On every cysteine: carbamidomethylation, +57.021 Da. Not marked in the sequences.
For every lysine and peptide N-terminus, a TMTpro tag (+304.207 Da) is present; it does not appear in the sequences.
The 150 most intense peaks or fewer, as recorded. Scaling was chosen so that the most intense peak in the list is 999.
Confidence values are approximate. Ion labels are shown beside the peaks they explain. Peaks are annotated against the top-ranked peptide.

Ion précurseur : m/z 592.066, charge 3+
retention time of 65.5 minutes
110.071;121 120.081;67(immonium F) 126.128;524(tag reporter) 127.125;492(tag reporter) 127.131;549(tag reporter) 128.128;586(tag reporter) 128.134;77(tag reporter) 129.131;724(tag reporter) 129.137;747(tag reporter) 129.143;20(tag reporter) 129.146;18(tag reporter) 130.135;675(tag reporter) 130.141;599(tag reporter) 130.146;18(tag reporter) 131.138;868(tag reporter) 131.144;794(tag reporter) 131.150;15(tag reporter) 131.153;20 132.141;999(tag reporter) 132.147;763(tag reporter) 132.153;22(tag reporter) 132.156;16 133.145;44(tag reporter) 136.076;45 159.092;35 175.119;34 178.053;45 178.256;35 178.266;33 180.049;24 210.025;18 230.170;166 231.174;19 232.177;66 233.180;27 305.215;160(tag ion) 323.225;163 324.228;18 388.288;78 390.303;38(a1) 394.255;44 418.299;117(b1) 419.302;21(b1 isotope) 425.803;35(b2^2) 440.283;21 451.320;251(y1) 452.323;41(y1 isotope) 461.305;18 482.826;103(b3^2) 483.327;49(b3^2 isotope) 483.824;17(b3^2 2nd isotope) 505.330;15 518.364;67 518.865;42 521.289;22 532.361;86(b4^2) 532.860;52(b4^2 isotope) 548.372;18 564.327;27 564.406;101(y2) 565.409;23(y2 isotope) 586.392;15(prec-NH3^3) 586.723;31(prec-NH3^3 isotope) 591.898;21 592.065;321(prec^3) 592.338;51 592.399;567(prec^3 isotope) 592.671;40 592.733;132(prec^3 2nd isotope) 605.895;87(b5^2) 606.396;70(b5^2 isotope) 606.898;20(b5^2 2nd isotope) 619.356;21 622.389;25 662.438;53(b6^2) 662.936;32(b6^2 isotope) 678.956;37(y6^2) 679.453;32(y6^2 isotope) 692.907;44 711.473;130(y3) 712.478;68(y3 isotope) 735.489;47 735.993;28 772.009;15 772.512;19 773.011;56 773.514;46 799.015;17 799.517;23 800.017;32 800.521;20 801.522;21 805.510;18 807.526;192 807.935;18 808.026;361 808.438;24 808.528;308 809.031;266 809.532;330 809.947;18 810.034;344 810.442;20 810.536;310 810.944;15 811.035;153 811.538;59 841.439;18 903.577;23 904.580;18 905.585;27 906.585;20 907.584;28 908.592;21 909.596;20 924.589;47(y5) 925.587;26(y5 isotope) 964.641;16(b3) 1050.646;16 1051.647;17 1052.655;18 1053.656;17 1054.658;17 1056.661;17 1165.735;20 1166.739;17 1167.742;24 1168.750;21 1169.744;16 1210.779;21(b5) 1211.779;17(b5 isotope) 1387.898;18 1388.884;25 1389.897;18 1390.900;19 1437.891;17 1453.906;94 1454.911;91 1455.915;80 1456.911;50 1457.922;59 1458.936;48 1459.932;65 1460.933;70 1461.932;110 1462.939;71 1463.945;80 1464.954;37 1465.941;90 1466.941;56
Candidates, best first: {"LKNVFLK": "99%"}
PTMs: only the fixed ones
Elemental formula: C66[13C]21H147N13[15N]6O18
Calculated mass: 1773.1698 Da
Matched intensity: 67%
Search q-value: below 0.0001
Species: Mus musculus
Residues the ladder does not order: none

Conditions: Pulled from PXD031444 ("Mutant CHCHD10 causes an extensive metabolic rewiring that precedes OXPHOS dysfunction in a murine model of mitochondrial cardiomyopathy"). The sample was taken from Mus musculus. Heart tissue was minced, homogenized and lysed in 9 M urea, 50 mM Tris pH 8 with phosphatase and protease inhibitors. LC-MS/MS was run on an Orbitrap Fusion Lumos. Conditions of this sample: material: heart. Proteins were proteolysed with trypsin. Fragment spectra were generated by HCD and measured on Orbitrap Fusion Lumos.